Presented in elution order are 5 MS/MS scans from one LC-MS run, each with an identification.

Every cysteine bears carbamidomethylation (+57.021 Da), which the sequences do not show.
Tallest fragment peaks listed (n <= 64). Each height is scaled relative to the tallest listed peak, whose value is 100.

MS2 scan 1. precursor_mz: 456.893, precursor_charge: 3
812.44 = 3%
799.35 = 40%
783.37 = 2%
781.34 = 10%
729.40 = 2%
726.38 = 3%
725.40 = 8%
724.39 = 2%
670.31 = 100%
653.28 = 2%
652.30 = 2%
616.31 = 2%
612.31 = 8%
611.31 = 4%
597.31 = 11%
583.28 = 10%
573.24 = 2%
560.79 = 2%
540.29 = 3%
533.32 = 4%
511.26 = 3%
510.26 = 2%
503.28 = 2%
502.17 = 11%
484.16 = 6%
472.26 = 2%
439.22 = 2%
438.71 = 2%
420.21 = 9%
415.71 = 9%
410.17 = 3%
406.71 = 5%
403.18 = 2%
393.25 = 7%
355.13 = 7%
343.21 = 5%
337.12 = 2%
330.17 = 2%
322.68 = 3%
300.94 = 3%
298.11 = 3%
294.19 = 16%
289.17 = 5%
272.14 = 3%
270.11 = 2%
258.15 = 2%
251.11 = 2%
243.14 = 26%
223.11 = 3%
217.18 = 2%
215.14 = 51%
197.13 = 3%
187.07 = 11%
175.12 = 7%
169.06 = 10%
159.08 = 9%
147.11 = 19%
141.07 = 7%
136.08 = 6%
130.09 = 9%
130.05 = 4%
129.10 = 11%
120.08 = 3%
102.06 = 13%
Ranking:
- M(ox)TDYLEKEPAR (prob. 90%)
PTMs: oxidation on M1
Explained intensity: 8%
Bonds covered: 7 of 10
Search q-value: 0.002
Fragment annotation:
812.44 = 3% [n/a]
799.35 = 40% [n/a]
783.37 = 2% [n/a]
781.34 = 10% [n/a]
729.40 = 2% [y6]
726.38 = 3% [n/a]
725.40 = 8% [n/a]
724.39 = 2% [n/a]
670.31 = 100% [n/a]
653.28 = 2% [n/a]
652.30 = 2% [n/a]
616.31 = 2% [n/a]
612.31 = 8% [n/a]
611.31 = 4% [y10++]
597.31 = 11% [n/a]
583.28 = 10% [n/a]
573.24 = 2% [n/a]
560.79 = 2% [y9++]
540.29 = 3% [n/a]
533.32 = 4% [n/a]
511.26 = 3% [n/a]
510.26 = 2% [n/a]
503.28 = 2% [y8++]
502.17 = 11% [n/a]
484.16 = 6% [n/a]
472.26 = 2% [y4]
439.22 = 2% [n/a]
438.71 = 2% [n/a]
420.21 = 9% [n/a]
415.71 = 9% [n/a]
410.17 = 3% [n/a]
406.71 = 5% [n/a]
403.18 = 2% [n/a]
393.25 = 7% [n/a]
355.13 = 7% [n/a]
343.21 = 5% [y3]
337.12 = 2% [n/a]
330.17 = 2% [n/a]
322.68 = 3% [n/a]
300.94 = 3% [n/a]
298.11 = 3% [n/a]
294.19 = 16% [n/a]
289.17 = 5% [n/a]
272.14 = 3% [n/a]
270.11 = 2% [n/a]
258.15 = 2% [n/a]
251.11 = 2% [n/a]
243.14 = 26% [n/a]
223.11 = 3% [n/a]
217.18 = 2% [n/a]
215.14 = 51% [n/a]
197.13 = 3% [n/a]
187.07 = 11% [n/a]
175.12 = 7% [y1]
169.06 = 10% [n/a]
159.08 = 9% [n/a]
147.11 = 19% [n/a]
141.07 = 7% [n/a]
136.08 = 6% [Y immonium]
130.09 = 9% [n/a]
130.05 = 4% [n/a]
129.10 = 11% [n/a]
120.08 = 3% [n/a]
102.06 = 13% [E immonium]

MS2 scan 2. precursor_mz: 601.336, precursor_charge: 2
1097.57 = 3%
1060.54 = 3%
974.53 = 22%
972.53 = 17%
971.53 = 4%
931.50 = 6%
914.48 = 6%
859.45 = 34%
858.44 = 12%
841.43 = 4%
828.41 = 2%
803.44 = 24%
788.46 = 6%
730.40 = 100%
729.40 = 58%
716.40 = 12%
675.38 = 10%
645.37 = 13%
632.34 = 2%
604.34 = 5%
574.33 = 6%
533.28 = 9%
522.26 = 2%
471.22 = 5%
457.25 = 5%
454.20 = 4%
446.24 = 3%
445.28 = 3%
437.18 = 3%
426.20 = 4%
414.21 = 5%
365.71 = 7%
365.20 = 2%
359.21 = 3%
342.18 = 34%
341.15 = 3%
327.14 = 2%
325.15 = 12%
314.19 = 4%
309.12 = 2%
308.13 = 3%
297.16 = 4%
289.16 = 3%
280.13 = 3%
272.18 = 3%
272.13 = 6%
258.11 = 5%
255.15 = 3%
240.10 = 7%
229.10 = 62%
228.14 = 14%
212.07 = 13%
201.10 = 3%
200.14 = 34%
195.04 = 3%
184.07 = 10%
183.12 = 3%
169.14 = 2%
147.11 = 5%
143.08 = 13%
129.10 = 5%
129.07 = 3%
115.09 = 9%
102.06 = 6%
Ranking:
- NIDAIAAEKEK (prob. 99%)
PTMs: none
Explained intensity: 18%
Bonds covered: 5 of 10
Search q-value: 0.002
Fragment annotation:
1097.57 = 3% [n/a]
1060.54 = 3% [n/a]
974.53 = 22% [y9]
972.53 = 17% [n/a]
971.53 = 4% [n/a]
931.50 = 6% [n/a]
914.48 = 6% [n/a]
859.45 = 34% [n/a]
858.44 = 12% [n/a]
841.43 = 4% [n/a]
828.41 = 2% [n/a]
803.44 = 24% [n/a]
788.46 = 6% [y7]
730.40 = 100% [n/a]
729.40 = 58% [n/a]
716.40 = 12% [n/a]
675.38 = 10% [y6]
645.37 = 13% [n/a]
632.34 = 2% [n/a]
604.34 = 5% [y5]
574.33 = 6% [n/a]
533.28 = 9% [n/a]
522.26 = 2% [n/a]
471.22 = 5% [n/a]
457.25 = 5% [n/a]
454.20 = 4% [n/a]
446.24 = 3% [n/a]
445.28 = 3% [n/a]
437.18 = 3% [n/a]
426.20 = 4% [n/a]
414.21 = 5% [b4]
365.71 = 7% [n/a]
365.20 = 2% [n/a]
359.21 = 3% [n/a]
342.18 = 34% [n/a]
341.15 = 3% [n/a]
327.14 = 2% [n/a]
325.15 = 12% [b3-H2O]
314.19 = 4% [n/a]
309.12 = 2% [n/a]
308.13 = 3% [n/a]
297.16 = 4% [n/a]
289.16 = 3% [n/a]
280.13 = 3% [n/a]
272.18 = 3% [n/a]
272.13 = 6% [n/a]
258.11 = 5% [n/a]
255.15 = 3% [n/a]
240.10 = 7% [n/a]
229.10 = 62% [n/a]
228.14 = 14% [b2]
212.07 = 13% [n/a]
201.10 = 3% [n/a]
200.14 = 34% [a2]
195.04 = 3% [n/a]
184.07 = 10% [n/a]
183.12 = 3% [n/a]
169.14 = 2% [n/a]
147.11 = 5% [y1]
143.08 = 13% [n/a]
129.10 = 5% [y1-H2O]
129.07 = 3% [n/a]
115.09 = 9% [n/a]
102.06 = 6% [E immonium]
Likely interfering peptide: NNLEPVSSSPR [z=2] - b2 (229.10), y2 (272.18), b3 (342.18), y3 (359.21), y4 (446.24), b4 (471.22), y5 (533.28), y6 (632.34), y7 (729.40), y8 (858.44), y9 (971.53)

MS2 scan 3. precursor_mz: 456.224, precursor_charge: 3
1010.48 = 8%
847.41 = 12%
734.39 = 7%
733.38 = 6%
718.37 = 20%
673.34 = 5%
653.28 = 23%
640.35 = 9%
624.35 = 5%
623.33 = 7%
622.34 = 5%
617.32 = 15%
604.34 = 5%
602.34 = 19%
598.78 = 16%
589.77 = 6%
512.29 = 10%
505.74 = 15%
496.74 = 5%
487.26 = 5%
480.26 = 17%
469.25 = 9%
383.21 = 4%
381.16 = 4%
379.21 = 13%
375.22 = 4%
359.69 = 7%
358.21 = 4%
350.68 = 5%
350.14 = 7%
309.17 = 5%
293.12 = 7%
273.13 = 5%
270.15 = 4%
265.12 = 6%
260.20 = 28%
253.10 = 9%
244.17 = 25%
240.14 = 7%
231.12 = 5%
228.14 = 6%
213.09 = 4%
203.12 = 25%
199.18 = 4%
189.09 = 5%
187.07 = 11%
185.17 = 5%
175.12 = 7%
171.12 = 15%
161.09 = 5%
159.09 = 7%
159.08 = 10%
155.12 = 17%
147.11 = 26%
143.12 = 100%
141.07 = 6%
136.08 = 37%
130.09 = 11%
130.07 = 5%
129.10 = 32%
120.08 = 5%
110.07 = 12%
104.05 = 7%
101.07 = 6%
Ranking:
- GIGEYETHTGFR (prob. 99%)
PTMs: none
Explained intensity: 50%
Bonds covered: 9 of 11
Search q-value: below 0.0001
Fragment annotation:
1010.48 = 8% [y8]
847.41 = 12% [y7]
734.39 = 7% [n/a]
733.38 = 6% [n/a]
718.37 = 20% [y6]
673.34 = 5% [n/a]
653.28 = 23% [n/a]
640.35 = 9% [n/a]
624.35 = 5% [n/a]
623.33 = 7% [n/a]
622.34 = 5% [n/a]
617.32 = 15% [y5]
604.34 = 5% [n/a]
602.34 = 19% [n/a]
598.78 = 16% [y10++]
589.77 = 6% [y10-H2O++]
512.29 = 10% [n/a]
505.74 = 15% [y8++]
496.74 = 5% [y8-H2O++]
487.26 = 5% [n/a]
480.26 = 17% [y4]
469.25 = 9% [n/a]
383.21 = 4% [n/a]
381.16 = 4% [n/a]
379.21 = 13% [y3]
375.22 = 4% [n/a]
359.69 = 7% [y6++]
358.21 = 4% [n/a]
350.68 = 5% [y6-H2O++]
350.14 = 7% [int(GEY)]
309.17 = 5% [y5++]
293.12 = 7% [int(EY)]
273.13 = 5% [n/a]
270.15 = 4% [n/a]
265.12 = 6% [int(EY-CO)]
260.20 = 28% [n/a]
253.10 = 9% [n/a]
244.17 = 25% [n/a]
240.14 = 7% [n/a]
231.12 = 5% [n/a]
228.14 = 6% [b3]
213.09 = 4% [n/a]
203.12 = 25% [n/a]
199.18 = 4% [n/a]
189.09 = 5% [n/a]
187.07 = 11% [int(GE)]
185.17 = 5% [n/a]
175.12 = 7% [y1]
171.12 = 15% [b2]
161.09 = 5% [n/a]
159.09 = 7% [n/a]
159.08 = 10% [int(TG)]
155.12 = 17% [n/a]
147.11 = 26% [n/a]
143.12 = 100% [a2]
141.07 = 6% [int(TG-H2O)]
136.08 = 37% [Y immonium]
130.09 = 11% [n/a]
130.07 = 5% [n/a]
129.10 = 32% [n/a]
120.08 = 5% [F immonium]
110.07 = 12% [H immonium]
104.05 = 7% [n/a]
101.07 = 6% [n/a]
Likely interfering peptide: KQPDLNWENPK [z=3] - y1 (147.11), y2 (244.17), y3 (358.21), b4 (469.25), y4 (487.26), y5 (673.34)

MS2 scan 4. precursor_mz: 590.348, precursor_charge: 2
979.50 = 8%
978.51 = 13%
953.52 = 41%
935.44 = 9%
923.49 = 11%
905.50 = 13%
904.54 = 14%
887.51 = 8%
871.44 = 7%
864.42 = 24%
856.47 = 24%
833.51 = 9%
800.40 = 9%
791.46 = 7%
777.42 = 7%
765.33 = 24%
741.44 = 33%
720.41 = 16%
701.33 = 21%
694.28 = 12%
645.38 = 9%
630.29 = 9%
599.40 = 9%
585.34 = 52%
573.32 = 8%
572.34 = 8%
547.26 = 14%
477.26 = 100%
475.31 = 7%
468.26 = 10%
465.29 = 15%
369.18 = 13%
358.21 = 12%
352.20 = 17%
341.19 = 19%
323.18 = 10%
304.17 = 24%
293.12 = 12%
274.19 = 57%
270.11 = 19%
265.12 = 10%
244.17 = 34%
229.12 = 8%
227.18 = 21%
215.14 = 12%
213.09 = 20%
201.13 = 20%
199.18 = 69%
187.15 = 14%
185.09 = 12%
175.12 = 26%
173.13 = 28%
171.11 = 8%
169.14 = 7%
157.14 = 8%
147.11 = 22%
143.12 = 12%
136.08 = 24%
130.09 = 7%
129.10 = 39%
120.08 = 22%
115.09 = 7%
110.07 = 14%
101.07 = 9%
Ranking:
- LIPDGVGAVNPK (prob. 99%)
PTMs: none
Explained intensity: 43%
Bonds covered: 7 of 11
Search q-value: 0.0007
Fragment annotation:
979.50 = 8% [n/a]
978.51 = 13% [n/a]
953.52 = 41% [y10]
935.44 = 9% [n/a]
923.49 = 11% [n/a]
905.50 = 13% [n/a]
904.54 = 14% [n/a]
887.51 = 8% [n/a]
871.44 = 7% [n/a]
864.42 = 24% [n/a]
856.47 = 24% [y9]
833.51 = 9% [n/a]
800.40 = 9% [n/a]
791.46 = 7% [n/a]
777.42 = 7% [n/a]
765.33 = 24% [n/a]
741.44 = 33% [y8]
720.41 = 16% [n/a]
701.33 = 21% [n/a]
694.28 = 12% [n/a]
645.38 = 9% [n/a]
630.29 = 9% [n/a]
599.40 = 9% [n/a]
585.34 = 52% [y6]
573.32 = 8% [n/a]
572.34 = 8% [n/a]
547.26 = 14% [n/a]
477.26 = 100% [y10++]
475.31 = 7% [n/a]
468.26 = 10% [y10-H2O++]
465.29 = 15% [n/a]
369.18 = 13% [int(PDGV)]
358.21 = 12% [y3]
352.20 = 17% [n/a]
341.19 = 19% [y3-NH3]
323.18 = 10% [n/a]
304.17 = 24% [n/a]
293.12 = 12% [n/a]
274.19 = 57% [n/a]
270.11 = 19% [int(PDG)]
265.12 = 10% [n/a]
244.17 = 34% [y2]
229.12 = 8% [n/a]
227.18 = 21% [b2]
215.14 = 12% [n/a]
213.09 = 20% [n/a]
201.13 = 20% [n/a]
199.18 = 69% [a2]
187.15 = 14% [n/a]
185.09 = 12% [n/a]
175.12 = 26% [n/a]
173.13 = 28% [n/a]
171.11 = 8% [n/a]
169.14 = 7% [n/a]
157.14 = 8% [n/a]
147.11 = 22% [y1]
143.12 = 12% [n/a]
136.08 = 24% [n/a]
130.09 = 7% [y1-NH3]
129.10 = 39% [y1-H2O]
120.08 = 22% [n/a]
115.09 = 7% [n/a]
110.07 = 14% [n/a]
101.07 = 9% [n/a]

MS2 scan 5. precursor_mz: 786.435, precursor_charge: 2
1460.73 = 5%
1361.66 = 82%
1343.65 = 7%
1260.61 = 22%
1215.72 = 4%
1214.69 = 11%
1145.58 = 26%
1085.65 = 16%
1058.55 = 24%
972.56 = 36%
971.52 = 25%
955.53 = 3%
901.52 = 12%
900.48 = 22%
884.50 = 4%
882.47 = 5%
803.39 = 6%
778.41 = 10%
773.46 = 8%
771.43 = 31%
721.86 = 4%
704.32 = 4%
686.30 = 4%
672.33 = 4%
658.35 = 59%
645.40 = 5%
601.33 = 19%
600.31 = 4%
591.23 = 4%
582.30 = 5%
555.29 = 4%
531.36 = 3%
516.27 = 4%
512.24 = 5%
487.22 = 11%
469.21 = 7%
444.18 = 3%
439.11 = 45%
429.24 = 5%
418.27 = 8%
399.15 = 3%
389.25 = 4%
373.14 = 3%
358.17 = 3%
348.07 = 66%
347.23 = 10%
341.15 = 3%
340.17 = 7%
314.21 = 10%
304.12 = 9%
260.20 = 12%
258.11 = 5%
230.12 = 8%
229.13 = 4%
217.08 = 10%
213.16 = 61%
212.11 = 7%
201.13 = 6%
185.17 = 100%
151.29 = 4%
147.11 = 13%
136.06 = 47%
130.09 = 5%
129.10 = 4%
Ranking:
- AGTQEIAQQNLASLK (prob. 99%)
PTMs: none
Explained intensity: 21%
Bonds covered: 12 of 14
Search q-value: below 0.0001
Fragment annotation:
1460.73 = 5% [n/a]
1361.66 = 82% [n/a]
1343.65 = 7% [n/a]
1260.61 = 22% [n/a]
1215.72 = 4% [n/a]
1214.69 = 11% [y11]
1145.58 = 26% [n/a]
1085.65 = 16% [y10]
1058.55 = 24% [n/a]
972.56 = 36% [y9]
971.52 = 25% [n/a]
955.53 = 3% [y9-NH3]
901.52 = 12% [y8]
900.48 = 22% [n/a]
884.50 = 4% [y8-NH3]
882.47 = 5% [n/a]
803.39 = 6% [n/a]
778.41 = 10% [n/a]
773.46 = 8% [y7]
771.43 = 31% [n/a]
721.86 = 4% [n/a]
704.32 = 4% [n/a]
686.30 = 4% [n/a]
672.33 = 4% [n/a]
658.35 = 59% [n/a]
645.40 = 5% [y6]
601.33 = 19% [n/a]
600.31 = 4% [b6]
591.23 = 4% [n/a]
582.30 = 5% [b6-H2O]
555.29 = 4% [n/a]
531.36 = 3% [y5]
516.27 = 4% [n/a]
512.24 = 5% [n/a]
487.22 = 11% [b5]
469.21 = 7% [b5-H2O]
444.18 = 3% [n/a]
439.11 = 45% [n/a]
429.24 = 5% [n/a]
418.27 = 8% [y4]
399.15 = 3% [n/a]
389.25 = 4% [n/a]
373.14 = 3% [n/a]
358.17 = 3% [b4]
348.07 = 66% [n/a]
347.23 = 10% [y3]
341.15 = 3% [b4-NH3]
340.17 = 7% [b4-H2O]
314.21 = 10% [n/a]
304.12 = 9% [n/a]
260.20 = 12% [y2]
258.11 = 5% [n/a]
230.12 = 8% [b3]
229.13 = 4% [n/a]
217.08 = 10% [n/a]
213.16 = 61% [n/a]
212.11 = 7% [b3-H2O]
201.13 = 6% [n/a]
185.17 = 100% [n/a]
151.29 = 4% [n/a]
147.11 = 13% [y1]
136.06 = 47% [n/a]
130.09 = 5% [y1-NH3]
129.10 = 4% [y1-H2O]
Likely interfering peptide: IVTDSSAELGPDEIK [z=2] - b2 (213.16), b3 (314.21), y3 (389.25), b4 (429.24), b5 (516.27), y5 (601.33), y6 (658.35), y7 (771.43), b8 (803.39), y8 (900.48), y9 (971.52), y10 (1058.55), y11 (1145.58), y12 (1260.61), y13 (1361.66), y14 (1460.73)

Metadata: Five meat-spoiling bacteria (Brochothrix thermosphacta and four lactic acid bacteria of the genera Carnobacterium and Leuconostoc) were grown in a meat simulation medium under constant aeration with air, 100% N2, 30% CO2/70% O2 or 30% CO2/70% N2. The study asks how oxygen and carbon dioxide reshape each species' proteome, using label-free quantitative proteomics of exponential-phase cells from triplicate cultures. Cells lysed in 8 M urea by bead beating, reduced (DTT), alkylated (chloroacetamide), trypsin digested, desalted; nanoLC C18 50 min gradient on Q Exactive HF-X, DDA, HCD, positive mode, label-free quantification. The sample: material: bacterial cells; medium: meat simulation medium; time: exponential growth phase. Enzyme used for proteolysis: trypsin. Data were collected with HCD fragmentation on Q Exactive HF-X.